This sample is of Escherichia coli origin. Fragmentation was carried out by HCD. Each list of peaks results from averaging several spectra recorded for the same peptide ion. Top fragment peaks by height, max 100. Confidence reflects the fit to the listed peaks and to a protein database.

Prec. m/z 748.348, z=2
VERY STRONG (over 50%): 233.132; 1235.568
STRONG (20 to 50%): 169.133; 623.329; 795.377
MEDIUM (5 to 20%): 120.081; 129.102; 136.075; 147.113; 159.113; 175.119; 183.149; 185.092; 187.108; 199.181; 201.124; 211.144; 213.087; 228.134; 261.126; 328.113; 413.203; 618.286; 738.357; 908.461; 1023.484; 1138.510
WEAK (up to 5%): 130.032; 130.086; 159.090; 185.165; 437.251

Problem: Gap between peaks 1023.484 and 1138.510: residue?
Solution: Taking the difference yields 115.026, in agreement with aspartate (D), residue mass 115.027.

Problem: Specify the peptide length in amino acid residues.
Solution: It contains 12 residues.

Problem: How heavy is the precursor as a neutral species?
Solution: In daltons, 1494.681, from (m/z − 1.00728) × 2.

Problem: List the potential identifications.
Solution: {"M(ox)LPDDIGDWYVR": 0.99}

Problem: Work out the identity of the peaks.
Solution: a2+ (233.132), y10+ (1235.568), y6+ (795.377), y4+ (623.329), y7+ (908.461), y8+ (1023.484), y10++ (618.286), int PDD (328.113), y1+ (175.119), imm Y (136.075), y9+ (1138.510), b2+ (261.126), int LP (211.144), int LP-CO (183.149), int PD (213.087), y5+ (738.357), int PD-CO (185.092), imm W (159.090), y3+ (437.251)

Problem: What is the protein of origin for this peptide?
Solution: Multidrug efflux pump subunit AcrB (acrB, P31224), residues 781 to 792.

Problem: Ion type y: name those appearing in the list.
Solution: y1, y3, y4, y5, y6, y7, y8, y9 and y10.

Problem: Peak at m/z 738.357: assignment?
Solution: Assignment for m/z 738.357: y5+, i.e. the last 5 residues (DWYVR), charge 1+.

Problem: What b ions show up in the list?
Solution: b2.